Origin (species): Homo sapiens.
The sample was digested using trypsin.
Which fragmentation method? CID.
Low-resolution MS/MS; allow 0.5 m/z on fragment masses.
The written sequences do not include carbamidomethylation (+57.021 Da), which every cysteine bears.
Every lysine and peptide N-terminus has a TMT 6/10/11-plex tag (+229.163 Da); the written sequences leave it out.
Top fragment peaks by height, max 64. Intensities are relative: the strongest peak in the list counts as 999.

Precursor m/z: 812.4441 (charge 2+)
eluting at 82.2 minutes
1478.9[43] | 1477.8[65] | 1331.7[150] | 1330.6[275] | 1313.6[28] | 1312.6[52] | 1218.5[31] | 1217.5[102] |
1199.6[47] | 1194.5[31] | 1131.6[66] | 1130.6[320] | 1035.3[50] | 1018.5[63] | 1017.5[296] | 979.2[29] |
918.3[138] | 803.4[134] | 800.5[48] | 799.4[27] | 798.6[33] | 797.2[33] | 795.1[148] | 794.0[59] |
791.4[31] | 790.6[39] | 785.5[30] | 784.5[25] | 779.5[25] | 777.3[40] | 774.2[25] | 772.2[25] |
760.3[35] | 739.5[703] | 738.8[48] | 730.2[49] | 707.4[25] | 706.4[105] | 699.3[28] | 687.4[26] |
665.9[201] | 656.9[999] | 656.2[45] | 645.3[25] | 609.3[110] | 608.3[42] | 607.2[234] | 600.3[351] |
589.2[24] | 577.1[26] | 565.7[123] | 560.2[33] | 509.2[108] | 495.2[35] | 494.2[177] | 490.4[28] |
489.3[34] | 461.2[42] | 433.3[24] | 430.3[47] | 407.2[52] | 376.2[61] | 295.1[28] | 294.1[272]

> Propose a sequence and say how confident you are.
SITNDSAVLSLFQ
Match confidence: almost certain

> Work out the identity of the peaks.
y2 294.1; y3 407.2; b2 430.3; y4 494.2; y4+i 495.2; y5-H2O 589.2; y5 607.2; y5+i 608.3; b4 645.3; y6 706.4; y6+i 707.4; y7 777.3; precursor-H2O^2 803.4; b7 918.3; b8 1017.5; b8+i 1018.5; b9 1130.6; b9+i 1131.6; y11 1194.5; b10-H2O 1199.6; b10 1217.5; b10+i 1218.5; b11-H2O 1312.6; b11 1330.6; b11+i 1331.7; b12 1477.8; b12+i 1478.9

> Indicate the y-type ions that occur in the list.
y2, y3, y4, y5, y6, y7 and y11.